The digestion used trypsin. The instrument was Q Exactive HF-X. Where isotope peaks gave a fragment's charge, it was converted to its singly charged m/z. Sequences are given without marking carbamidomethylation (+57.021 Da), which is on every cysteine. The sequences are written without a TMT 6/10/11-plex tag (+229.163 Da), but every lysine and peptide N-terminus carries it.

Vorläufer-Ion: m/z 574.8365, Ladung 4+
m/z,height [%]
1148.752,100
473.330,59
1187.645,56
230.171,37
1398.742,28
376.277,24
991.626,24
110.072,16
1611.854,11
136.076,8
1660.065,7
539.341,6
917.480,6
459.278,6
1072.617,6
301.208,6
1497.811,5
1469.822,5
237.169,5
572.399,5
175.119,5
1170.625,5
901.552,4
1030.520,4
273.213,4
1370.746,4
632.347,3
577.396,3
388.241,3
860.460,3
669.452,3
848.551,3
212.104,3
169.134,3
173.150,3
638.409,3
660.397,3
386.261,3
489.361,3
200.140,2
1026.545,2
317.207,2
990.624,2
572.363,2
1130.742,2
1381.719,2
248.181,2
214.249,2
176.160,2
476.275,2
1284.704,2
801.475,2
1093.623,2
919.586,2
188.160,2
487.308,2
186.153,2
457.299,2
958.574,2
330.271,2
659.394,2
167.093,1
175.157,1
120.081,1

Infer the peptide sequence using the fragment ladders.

In neutral form, the 4+ precursor at m/z 574.8365 has a mass of 2295.317 Da.

y ladder as read from the C-terminus, with water plus a proton (19.018) as the base:
y1 376.277: +357.259 = K(+229.16)
y2 473.330: +97.053 = P
y3 572.399: +99.069 = V
From the last y ion up to MH+: 1723.93 = a stretch of undetermined residues

Starting from a proton (1.007), the b series reads from the N-terminus:
b1 301.208: +300.201 = A with the terminal +229.16
b? 901.552: +600.344 = a stretch of undetermined residues
b? 958.574: +57.022 = G
b? 1072.617: +114.043 = N
b? 1187.645: +115.028 = D
b? 1284.704: +97.059 = P
b? 1398.742: +114.038 = N
b? 1497.811: +99.069 = V
b? 1611.854: +114.043 = N

b 1611.854 plus y 572.399 differs from the neutral mass plus two protons by 113.08 = L/I

So far the sequence reads A{600.344}GNDPNVNLVPK, with masses in place of the unread parts. I and L are not distinguished.

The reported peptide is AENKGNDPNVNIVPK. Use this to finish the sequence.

- ENK[+229.1629]: calculated 600.343, observed 600.344
Its calculated mass is 2295.316 Da, and the precursor gives 2295.317.

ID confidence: very strong
What each peak is:
| m/z | ion |
|---|---|
| 376.277 | y1 |
| 473.330 | y2 |
| 237.169 | y2++ |
| 572.399 | y3 |
| 301.208 | b1 |
| 901.552 | b4 |
| 958.574 | b5 |
| 1072.617 | b6 |
| 1187.645 | b7 |
| 1284.704 | b8 |
| 1398.742 | b9 |
| 1497.811 | b10 |
| 1611.854 | b11 |
| 1170.625 | b7-NH3 |
| 1381.719 | b9-NH3 |
| 273.213 | a1 |
| 1370.746 | a9 |
| 1469.822 | a10 |
| 212.104 | internal-PN |
| 230.171 | intact tag |